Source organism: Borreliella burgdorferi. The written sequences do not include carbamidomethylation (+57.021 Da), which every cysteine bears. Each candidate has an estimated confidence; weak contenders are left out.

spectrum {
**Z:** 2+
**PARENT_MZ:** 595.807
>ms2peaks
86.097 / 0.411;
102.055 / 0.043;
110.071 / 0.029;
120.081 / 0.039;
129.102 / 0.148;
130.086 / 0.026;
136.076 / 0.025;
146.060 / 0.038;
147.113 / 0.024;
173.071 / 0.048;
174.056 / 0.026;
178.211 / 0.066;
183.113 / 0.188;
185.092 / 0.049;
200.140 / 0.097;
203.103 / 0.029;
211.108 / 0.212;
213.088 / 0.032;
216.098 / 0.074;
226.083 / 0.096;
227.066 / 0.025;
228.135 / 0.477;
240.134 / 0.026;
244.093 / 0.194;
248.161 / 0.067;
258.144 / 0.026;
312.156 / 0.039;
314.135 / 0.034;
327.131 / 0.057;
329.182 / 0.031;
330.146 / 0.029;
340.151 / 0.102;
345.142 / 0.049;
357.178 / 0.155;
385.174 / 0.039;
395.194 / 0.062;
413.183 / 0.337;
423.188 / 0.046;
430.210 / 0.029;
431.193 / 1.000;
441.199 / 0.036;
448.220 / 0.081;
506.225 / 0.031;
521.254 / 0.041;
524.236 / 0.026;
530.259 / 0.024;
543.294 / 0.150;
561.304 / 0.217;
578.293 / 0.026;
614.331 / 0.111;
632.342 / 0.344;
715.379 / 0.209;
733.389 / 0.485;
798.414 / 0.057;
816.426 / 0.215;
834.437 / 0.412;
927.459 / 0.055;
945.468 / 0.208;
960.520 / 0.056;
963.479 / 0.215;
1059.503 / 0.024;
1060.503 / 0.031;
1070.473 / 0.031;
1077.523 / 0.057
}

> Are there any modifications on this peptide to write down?
Yes, report phosphorylation on S6.

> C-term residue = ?
K (lysine).

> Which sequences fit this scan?
INEHKS[+79.9663]VRK, 99%

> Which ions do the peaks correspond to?
- imm L/I, 86.097
- imm E, 102.055
- imm H, 110.071
- y1-H2O, 129.102
- y1-NH3, 130.086
- y1, 147.113
- a2, 200.140
- b2-NH3, 211.108
- b2, 228.135
- a3, 329.182
- b3-NH3, 340.151
- b3, 357.178
- y8-H2O^2+, 530.259
- y6-H2O, 816.426
- y6, 834.437
- y7-H2O, 945.468
- y7, 963.479
- y8-H2O, 1059.503
- y8-NH3, 1060.503
- y8, 1077.523

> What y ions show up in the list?
y1, y6, y7 and y8.

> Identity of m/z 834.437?
m/z 834.437 is assigned as y6, that is, the last 6 residues (HKSVRK), charge 1+.

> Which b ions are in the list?
b2 and b3.